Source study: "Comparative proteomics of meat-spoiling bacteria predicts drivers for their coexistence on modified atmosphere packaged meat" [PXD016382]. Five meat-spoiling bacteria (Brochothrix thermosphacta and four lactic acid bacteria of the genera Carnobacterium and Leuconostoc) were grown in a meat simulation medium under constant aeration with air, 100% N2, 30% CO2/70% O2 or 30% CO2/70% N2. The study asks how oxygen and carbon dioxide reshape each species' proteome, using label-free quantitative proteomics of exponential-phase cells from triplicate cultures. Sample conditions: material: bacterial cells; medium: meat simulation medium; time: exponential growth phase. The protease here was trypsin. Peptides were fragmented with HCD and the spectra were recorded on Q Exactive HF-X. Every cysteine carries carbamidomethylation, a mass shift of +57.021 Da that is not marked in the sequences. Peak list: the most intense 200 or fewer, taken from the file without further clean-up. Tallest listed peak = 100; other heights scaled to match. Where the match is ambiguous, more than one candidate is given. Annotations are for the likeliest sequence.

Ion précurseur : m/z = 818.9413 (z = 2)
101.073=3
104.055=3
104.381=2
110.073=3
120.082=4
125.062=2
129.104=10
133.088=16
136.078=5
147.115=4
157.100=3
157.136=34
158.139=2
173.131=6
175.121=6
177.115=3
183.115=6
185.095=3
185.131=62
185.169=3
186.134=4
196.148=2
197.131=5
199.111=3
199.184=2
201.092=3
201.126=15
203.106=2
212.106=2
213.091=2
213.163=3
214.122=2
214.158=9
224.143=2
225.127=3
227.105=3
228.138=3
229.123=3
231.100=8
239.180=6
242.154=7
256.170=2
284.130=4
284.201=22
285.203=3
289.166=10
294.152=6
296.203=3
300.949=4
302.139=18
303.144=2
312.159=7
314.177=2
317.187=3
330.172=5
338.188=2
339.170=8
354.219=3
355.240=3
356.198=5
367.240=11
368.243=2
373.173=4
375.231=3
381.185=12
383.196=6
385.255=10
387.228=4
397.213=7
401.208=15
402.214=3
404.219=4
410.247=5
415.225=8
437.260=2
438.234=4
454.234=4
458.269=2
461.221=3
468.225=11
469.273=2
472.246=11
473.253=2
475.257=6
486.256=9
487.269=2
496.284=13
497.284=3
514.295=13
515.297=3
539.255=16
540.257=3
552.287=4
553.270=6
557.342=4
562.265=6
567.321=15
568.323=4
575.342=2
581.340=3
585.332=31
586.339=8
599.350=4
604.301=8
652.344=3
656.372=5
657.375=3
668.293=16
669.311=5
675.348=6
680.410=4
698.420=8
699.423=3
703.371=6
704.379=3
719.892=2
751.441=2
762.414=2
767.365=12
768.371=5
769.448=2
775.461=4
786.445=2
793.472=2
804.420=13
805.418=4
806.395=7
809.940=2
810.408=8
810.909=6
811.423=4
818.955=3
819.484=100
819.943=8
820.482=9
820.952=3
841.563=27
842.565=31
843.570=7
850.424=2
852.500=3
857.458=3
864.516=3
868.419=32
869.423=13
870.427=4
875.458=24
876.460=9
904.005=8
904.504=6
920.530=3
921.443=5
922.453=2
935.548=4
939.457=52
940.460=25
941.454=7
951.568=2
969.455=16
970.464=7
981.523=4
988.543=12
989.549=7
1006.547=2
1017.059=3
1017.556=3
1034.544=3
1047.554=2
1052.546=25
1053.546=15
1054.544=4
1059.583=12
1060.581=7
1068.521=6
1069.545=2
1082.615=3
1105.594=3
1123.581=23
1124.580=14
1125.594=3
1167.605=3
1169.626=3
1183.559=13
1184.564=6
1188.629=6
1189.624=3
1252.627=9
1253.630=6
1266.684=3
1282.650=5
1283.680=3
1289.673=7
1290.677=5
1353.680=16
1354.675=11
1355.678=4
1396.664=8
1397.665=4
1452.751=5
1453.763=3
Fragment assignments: 147.115 y1, 294.152 y2, 381.185 y3, 539.255 y5, 767.365 y7, 868.419 y8, 939.457 y9, 1052.546 y10, 1123.581 y11, 1252.627 y12, 1353.680 y13, 1452.751 y14, 185.131 b2, 284.201 b3, 514.295 b5, 585.332 b6, 698.420 b7, 769.448 b8, 129.104 y1-18, 317.187 y3-64, 404.219 y4-64, 475.257 y5-64, 604.301 y6-64, 703.371 y7-64, 804.420 y8-64, 875.458 y9-64, 921.443 y9-18, 988.543 y10-64, 1059.583 y11-64, 1188.629 y12-64, 1289.673 y13-64, 367.240 b4-18, 496.284 b5-18, 567.321 b6-18, 680.410 b7-18, 751.441 b8-18, 852.500 b9-18, 951.568 b10-18, 157.136 a2, 809.940 parent-18^2, 173.131 int. VT-28, 183.115 int. VT-18, 185.169 int. IV-28, 201.092 int. EA, 201.126 int. VT, 203.106 int. TE-28, 213.091 int. TE-18, 213.163 int. IV, 229.123 int. VE, 231.100 int. TE, 256.170 int. AIA, 284.130 int. TEA-18, 302.139 int. TEA, 312.159 int. VTE-18, 314.177 int. EAI, 330.172 int. VTE, 401.208 int. VTEA, 415.225 int. TEAI, 104.055 immonium M, 158.139 a2 M+1, 186.134 b2 M+1, 285.203 b3 M+1, 303.144 int. TEA M+1, 368.243 b4-18 M+1, 402.214 int. VTEA M+1, 497.284 b5-18 M+1, 515.297 b5 M+1, 540.257 y5 M+1, 568.323 b6-18 M+1, 586.339 b6 M+1, 699.423 b7 M+1, 704.379 y7-64 M+1, 768.371 y7 M+1, 805.418 y8-64 M+1, 869.423 y8 M+1, 870.427 y8 M+2, 876.460 y9-64 M+1, 922.453 y9-18 M+1, 940.460 y9 M+1, 989.549 y10-64 M+1, 1053.546 y10 M+1, 1054.544 y10 M+2, 1060.581 y11-64 M+1, 1124.580 y11 M+1, 1189.624 y12-64 M+1, 1253.630 y12 M+1, 1290.677 y13-64 M+1, 1354.675 y13 M+1, 1355.678 y13 M+2, 1453.763 y14 M+1
Rank 1: AIVTEAIATVEASSM[Oxidation]K (confidence 99%)
Molecular formula: C69H121N17O26S
Calculated mass: 1635.8389 Da
Bond coverage: 12 of 15
Source protein: Aspartyl-tRNA amidotransferase (CKN69_09715, A0A2R7ZZX7)
Taxon: Carnobacterium divergens
Neutral mass: 1635.868 Da
Order not shown by the fragments: A1-I2, V10-E11, A12-S13